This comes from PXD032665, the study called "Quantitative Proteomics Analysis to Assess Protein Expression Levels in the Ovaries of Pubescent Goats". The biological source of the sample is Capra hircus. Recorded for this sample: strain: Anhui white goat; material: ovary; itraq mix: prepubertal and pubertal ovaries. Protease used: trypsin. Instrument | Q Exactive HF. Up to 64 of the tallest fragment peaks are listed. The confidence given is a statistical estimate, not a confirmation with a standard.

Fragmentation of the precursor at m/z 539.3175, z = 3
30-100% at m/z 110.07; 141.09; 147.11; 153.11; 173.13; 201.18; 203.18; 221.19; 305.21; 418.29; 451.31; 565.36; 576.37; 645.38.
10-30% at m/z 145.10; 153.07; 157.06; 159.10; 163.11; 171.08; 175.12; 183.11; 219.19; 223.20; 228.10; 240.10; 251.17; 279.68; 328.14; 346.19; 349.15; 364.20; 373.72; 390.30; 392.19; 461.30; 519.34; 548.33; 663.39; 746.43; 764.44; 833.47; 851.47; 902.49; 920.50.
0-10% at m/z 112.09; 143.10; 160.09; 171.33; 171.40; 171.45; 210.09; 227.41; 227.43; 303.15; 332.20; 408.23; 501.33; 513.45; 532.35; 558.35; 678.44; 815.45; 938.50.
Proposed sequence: (itraq8)-LTGSTSSLNK(itraq8)
Estimated confidence: very strong
Could also be: none
Mods: an iTRAQ 8-plex tag on the N-terminus and an iTRAQ 8-plex tag on K10 | Calculated monoisotopic mass: 1614.9402 Da | Error: -5.9 ppm | Cleavages seen: 9 of 9
Ion assignments: cleaved tag = 305.21, a1 = 390.30, b1 = 418.29, y1 = 451.31, b2-H2O = 501.33, b2 = 519.34, y2-NH3 = 548.33, b3-H2O = 558.35, y2 = 565.36, b3 = 576.37, b4-H2O = 645.38, b4 = 663.39, y3 = 678.44, b5-H2O = 746.43, b5 = 764.44, b6-H2O = 833.47, b6 = 851.47, b7-H2O = 920.50, b7 = 938.50